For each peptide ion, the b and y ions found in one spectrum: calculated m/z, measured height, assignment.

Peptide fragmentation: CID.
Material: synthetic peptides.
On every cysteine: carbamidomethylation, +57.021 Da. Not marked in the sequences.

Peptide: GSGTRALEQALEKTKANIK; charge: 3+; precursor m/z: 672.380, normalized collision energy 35
202.082 1 b3
223.142 1 y4 2+
230.119 2 b5 2+
260.197 8 y2
287.190 1 y5 2+
303.130 1 b4
322.180 1 b7 2+
337.713 2 y6 2+
374.240 6 y3
386.701 4 b8 2+
401.761 8 y7 2+
445.277 16 y4
450.730 11 b9 2+
459.231 8 b5
466.282 8 y8 2+
486.249 23 b10 2+
522.824 9 y9 2+
530.268 10 b6
542.791 9 b11 2+
558.343 15 y10 2+
573.372 20 y5
607.312 8 b12 2+
622.372 21 y11 2+
643.352 26 b7
674.420 4 y6
721.884 26 b14 2+
743.435 6 y13 2+
772.395 46 b8
778.954 13 y14 2+
802.515 34 y7
821.450 18 b16 2+
878.471 43 b17 2+
900.453 22 b9
907.528 10 y16 2+
931.557 33 y8
935.013 100 b18 2+
936.039 52 y17 2+
971.490 38 b10
979.555 2 y18 2+
1044.641 10 y9
1084.575 21 b11
1115.678 5 y10
1213.617 25 b12
1243.737 1 y11
1341.712 4 b13
1442.760 1 b14

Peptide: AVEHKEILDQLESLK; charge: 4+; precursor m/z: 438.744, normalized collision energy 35
147.113 4 y1
171.113 1 b2
174.118 1 y3 2+
189.108 1 b5 3+
219.111 1 b4 2+
238.639 2 y4 2+
260.197 1 y2
283.158 1 b5 2+
295.181 11 y5 2+
307.512 1 b8 3+
345.854 4 b9 3+
347.229 29 y3
359.211 3 y6 2+
388.540 37 b10 3+
404.222 1 b7 2+
416.724 4 y7 2+
426.235 37 b11 3+
439.254 1 y11 3+
460.764 3 b8 2+
469.249 17 b12 3+
473.266 2 y8 2+
476.271 91 y4
498.260 2 b13 3+
518.277 18 b9 2+
527.954 8 y13 3+
529.808 1 y9 2+
560.977 1 y14 3+
565.309 1 b5
582.306 100 b10 2+
589.356 20 y5
594.330 1 y10 2+
638.848 28 b11 2+
658.377 1 y11 2+
703.370 1 b12 2+
717.414 1 y6
746.886 1 b13 2+
791.428 1 y13 2+
807.436 1 b7
920.520 1 b8
1035.547 1 b9

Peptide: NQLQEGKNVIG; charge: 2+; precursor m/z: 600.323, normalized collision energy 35
189.123 4 y2
243.109 3 b2
288.192 1 y3
294.179 1 y6 2+
356.193 4 b3
399.709 1 b7 2+
402.235 1 y4
456.730 8 b8 2+
479.272 1 y9 2+
484.251 7 b4
506.265 100 b9 2+
530.330 1 y5
543.301 1 y10 2+
562.807 86 b10 2+
587.351 3 y6
613.294 4 b5
670.315 1 b6
716.394 3 y7
798.410 4 b7
844.452 3 y8
912.453 3 b8
957.536 3 y9
1011.522 29 b9
1085.595 1 y10
1124.606 1 b10

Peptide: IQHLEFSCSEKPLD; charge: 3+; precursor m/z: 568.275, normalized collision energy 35
190.108 1 b3 2+
242.150 1 b2
247.129 1 y2
301.163 1 y5 2+
311.171 1 b5 2+
344.182 7 y3
379.209 1 b3
384.706 1 b6 2+
424.695 11 y7 2+
428.222 5 b7 2+
468.211 8 y8 2+
472.277 6 y4
492.293 2 b4
508.237 13 b8 2+
541.745 9 y9 2+
551.753 5 b9 2+
601.319 9 y5
606.266 1 y10 2+
616.274 6 b10 2+
621.336 6 b5
662.808 1 y11 2+
680.322 14 b11 2+
688.351 28 y6
728.848 4 b12 2+
731.338 2 y12 2+
768.404 8 b6
785.390 100 b13 2+
795.367 1 y13 2+
848.382 7 y7
855.436 6 b7
935.414 2 y8
1015.467 2 b8
1082.482 1 y9
1102.499 1 b9
1211.525 1 y10
1231.541 2 b10
1359.636 1 b11

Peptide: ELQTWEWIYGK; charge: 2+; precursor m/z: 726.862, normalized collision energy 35
204.134 1 y2
243.134 5 b2
333.684 1 y5 2+
367.198 50 y3
371.193 7 b3
398.205 1 y6 2+
472.240 6 b4
480.282 28 y4
491.245 3 y7 2+
605.798 33 y9 2+
658.320 16 b5
662.340 8 y10 2+
666.361 55 y5
787.362 15 b6
795.404 100 y6
973.441 10 b7
981.483 52 y7
1082.531 59 y8
1086.526 27 b8
1210.589 16 y9
1249.589 19 b9
1306.610 5 b10
1323.673 1 y10